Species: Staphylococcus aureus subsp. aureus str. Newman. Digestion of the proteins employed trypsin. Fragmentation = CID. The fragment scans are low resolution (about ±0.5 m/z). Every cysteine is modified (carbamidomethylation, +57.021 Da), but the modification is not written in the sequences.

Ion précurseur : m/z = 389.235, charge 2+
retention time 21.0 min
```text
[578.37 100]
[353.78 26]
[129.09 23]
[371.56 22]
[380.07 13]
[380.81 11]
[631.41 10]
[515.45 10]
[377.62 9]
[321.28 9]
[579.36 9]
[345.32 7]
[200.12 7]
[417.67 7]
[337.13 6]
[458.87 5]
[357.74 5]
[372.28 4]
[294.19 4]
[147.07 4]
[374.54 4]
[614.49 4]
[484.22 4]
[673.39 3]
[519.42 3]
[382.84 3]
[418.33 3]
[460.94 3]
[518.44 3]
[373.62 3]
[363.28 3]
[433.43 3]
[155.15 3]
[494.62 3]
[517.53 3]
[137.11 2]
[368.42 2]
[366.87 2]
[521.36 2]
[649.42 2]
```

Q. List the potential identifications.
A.
1. AKGNLFK - 0.99

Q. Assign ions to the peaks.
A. 129.09 y1-18, 147.07 y1, 200.12 b2, 294.19 y2, 353.78 y6(2+), 380.07 parent-18(2+), 484.22 b5, 521.36 y4, 578.37 y5, 579.36 y5+i, 631.41 b6